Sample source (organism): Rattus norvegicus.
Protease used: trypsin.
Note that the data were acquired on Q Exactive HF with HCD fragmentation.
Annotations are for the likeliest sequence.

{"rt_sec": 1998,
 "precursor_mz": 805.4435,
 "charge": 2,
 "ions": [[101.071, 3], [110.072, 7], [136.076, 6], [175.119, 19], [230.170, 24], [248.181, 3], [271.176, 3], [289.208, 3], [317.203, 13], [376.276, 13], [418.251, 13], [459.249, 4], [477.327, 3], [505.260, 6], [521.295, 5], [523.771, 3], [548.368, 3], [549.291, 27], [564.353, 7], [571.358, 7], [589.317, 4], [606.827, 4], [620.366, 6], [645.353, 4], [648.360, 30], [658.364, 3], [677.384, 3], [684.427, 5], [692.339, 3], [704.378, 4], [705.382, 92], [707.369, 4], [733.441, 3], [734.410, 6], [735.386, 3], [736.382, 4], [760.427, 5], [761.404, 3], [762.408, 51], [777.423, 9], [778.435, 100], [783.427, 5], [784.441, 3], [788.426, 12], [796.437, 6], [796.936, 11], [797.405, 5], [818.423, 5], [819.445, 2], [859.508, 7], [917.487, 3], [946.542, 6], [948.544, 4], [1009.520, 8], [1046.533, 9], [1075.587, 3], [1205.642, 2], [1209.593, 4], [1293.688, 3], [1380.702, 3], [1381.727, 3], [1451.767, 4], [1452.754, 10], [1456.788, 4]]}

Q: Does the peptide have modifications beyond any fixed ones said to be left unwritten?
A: Reportable modification: yes; a TMT 6/10/11-plex tag on the N-terminus.

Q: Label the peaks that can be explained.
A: 175.119 = y1 +R; 564.353 = y4 +YII; 1293.688 = y11; 317.203 = b1 +(tmt)-S; 418.251 = b2 +T; 589.317 = b4 +GN; 818.423 = b6 +TQ; 917.487 = b7 +V; 1046.533 = b8 +E; 1209.593 = b9 +Y; 271.176 = y2-NH3; 289.208 = a1; 796.437 = precursor-H2O++; 796.936 = precursor-NH3++; 101.071 = immonium Q; 136.076 = immonium Y; 230.170 = tag ion

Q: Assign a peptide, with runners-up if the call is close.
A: (tmt)-STGNTQVEYIIR
Conf.: 99%
Other contenders: none close
Apparently also in the isolation window: (tmt)-LLDEGHDPVHESPVDTAK(tmt), charge 3, m/z 806.43; its peaks: 376.276 = y1; 859.508 = y6; 946.542 = y7; 1009.520 = b7; 1075.587 = y8; 1205.642 = b9